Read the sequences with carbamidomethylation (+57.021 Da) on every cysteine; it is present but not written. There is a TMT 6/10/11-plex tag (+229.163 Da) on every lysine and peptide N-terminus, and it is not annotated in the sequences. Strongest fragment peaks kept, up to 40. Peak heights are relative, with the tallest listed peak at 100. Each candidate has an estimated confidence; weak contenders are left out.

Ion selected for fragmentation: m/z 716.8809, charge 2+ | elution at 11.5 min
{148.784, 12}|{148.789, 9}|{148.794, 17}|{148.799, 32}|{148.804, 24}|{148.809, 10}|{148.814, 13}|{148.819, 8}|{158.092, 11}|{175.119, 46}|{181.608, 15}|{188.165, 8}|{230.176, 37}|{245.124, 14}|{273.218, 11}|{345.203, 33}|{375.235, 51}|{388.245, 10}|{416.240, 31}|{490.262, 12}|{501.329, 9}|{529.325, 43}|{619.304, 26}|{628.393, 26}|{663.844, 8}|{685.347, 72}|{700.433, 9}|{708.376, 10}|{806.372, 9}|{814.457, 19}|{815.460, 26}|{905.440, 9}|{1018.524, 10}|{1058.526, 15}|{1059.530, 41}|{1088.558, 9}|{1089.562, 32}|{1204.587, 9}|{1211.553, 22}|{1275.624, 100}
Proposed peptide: DALVADEDLSR
Conf.: confident, 99%
PTMs: only the fixed ones | Molecular formula: C57[13C]4H102N15[15N]O23 | Monoisotopic mass: 1431.7408 Da | Precursor error: +4.5 ppm | Bond coverage: 8 of 10 | Protein's organism: Escherichia coli | Precursor neutral mass: 1431.747 Da | Residues whose order the peaks leave open: A5-D6, L9-S10
Fragment annotation: [(175.12, "y(1)"), (375.24, "y(3)"), (490.26, "y(4)"), (619.30, "y(5)"), (1088.56, "y(10)"), (345.20, "b(1)"), (416.24, "b(2)"), (529.33, "b(3)"), (628.39, "b(4)"), (814.46, "b(6)"), (1058.53, "b(8)"), (158.09, "y(1)-NH3"), (245.12, "y(2)-NH3"), (388.25, "a(2)"), (501.33, "a(3)"), (708.38, "precursor-NH3(2+)")]

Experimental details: Organism(s): Escherichia coli. The sample: strain: DH5-alpha; material: cell lysate digest; medium: LB broth. Digestion of the proteins employed trypsin. Fragmentation: HCD; instrument: Orbitrap Fusion.